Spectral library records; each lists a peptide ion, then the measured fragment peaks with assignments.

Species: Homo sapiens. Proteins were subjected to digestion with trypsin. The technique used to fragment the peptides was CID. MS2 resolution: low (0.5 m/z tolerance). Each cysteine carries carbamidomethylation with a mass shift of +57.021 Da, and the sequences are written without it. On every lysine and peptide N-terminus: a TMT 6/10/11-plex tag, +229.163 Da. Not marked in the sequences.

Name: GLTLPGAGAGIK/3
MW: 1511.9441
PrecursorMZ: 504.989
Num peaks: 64
230.1 17
285.2 14
286.2 14
337.7 23 y5²⁺
354.2 18
355.1 17
356.0 14
362.5 33
372.2 18
373.2 23 y6²⁺
375.3 27
376.3 701 y1
377.4 117 y1+i
411.2 28 b7-H2O²⁺
412.2 14
420.5 66 b7²⁺
428.3 16
433.3 27
434.3 31
440.1 14
446.5 70
447.8 34
448.8 150 b8²⁺
449.5 25
450.4 93 y8²⁺
452.5 21
455.1 47
460.6 13
463.4 23
467.2 19
473.2 13
474.5 15
475.5 35
482.9 16
484.5 684 b9²⁺
486.2 84
487.2 202
488.2 88
489.3 192 y2
490.2 46 y2+i
496.0 279
499.0 134 prec-H2O³⁺
513.1 308 b10²⁺
524.5 14
546.6 346 y3
555.5 45
568.7 49
569.4 999 b11²⁺
570.4 60
576.2 19
614.4 78 b4
615.3 28 b4+i
617.3 23 y4
633.2 20
634.4 13
637.3 15
674.6 23
678.5 16
723.3 14
724.3 29
839.6 28 b7
892.4 15
1024.5 43 b10
1025.7 31 b10+i
Posterior probability: 99%